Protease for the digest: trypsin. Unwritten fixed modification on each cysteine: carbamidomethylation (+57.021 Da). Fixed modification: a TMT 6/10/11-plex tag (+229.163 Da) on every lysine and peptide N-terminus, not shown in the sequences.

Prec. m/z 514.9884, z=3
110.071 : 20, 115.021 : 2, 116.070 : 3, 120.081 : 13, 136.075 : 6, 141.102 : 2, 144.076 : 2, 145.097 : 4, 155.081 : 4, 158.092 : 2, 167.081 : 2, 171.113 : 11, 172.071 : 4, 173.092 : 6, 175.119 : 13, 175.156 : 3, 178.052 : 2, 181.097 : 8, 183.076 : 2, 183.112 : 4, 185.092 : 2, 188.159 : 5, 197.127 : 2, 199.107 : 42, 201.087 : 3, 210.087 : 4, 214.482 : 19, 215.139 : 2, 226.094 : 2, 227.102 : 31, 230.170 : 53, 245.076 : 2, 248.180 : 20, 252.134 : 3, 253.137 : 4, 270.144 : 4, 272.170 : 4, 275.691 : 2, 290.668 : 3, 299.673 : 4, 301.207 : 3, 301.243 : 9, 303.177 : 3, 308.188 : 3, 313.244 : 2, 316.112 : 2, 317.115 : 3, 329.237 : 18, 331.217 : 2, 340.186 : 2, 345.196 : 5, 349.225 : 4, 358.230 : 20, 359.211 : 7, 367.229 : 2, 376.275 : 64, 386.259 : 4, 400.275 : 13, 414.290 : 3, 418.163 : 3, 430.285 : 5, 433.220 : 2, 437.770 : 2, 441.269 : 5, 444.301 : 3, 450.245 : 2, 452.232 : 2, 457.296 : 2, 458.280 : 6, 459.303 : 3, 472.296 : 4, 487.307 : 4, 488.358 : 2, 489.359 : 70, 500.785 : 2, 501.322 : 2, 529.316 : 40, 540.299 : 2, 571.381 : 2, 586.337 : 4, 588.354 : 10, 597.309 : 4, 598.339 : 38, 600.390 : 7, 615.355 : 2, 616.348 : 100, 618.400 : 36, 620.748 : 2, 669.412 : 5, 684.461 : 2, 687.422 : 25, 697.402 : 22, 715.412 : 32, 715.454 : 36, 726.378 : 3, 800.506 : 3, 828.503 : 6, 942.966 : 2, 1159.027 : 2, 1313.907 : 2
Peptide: VAESVIPEIK
Assignment confidence: almost certain, 99%
Next best: -
Molecular formula: C65[13C]8H125N13[15N]2O20; Monoisotopic mass: 1541.9434 Da; Share of listed intensity explained: 69%; Cleavages seen: 9 of 9; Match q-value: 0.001; Observed mass: 1541.943 Da
Annotation: 376.28 -> y1 +K | 489.36 -> y2 +I | 618.40 -> y3 +E | 715.45 -> y4 +P | 358.23 -> y4 2+ | 329.24 -> b1 +V | 400.28 -> b2 +A | 529.32 -> b3 +E | 616.35 -> b4 +S | 715.41 -> b5 +V | 828.50 -> b6 +I | 600.39 -> y3-H2O | 349.23 -> y4-H2O 2+ | 598.34 -> b4-H2O | 697.40 -> b5-H2O | 301.24 -> a1 | 501.32 -> a3 | 588.35 -> a4 | 687.42 -> a5 | 800.51 -> a6 | 173.09 -> int AE-CO | 183.08 -> int AE-H2O | 199.11 -> int PE-CO | 201.09 -> int AE | 227.10 -> int PE | 340.19 -> int IPE | 230.17 -> cleaved tag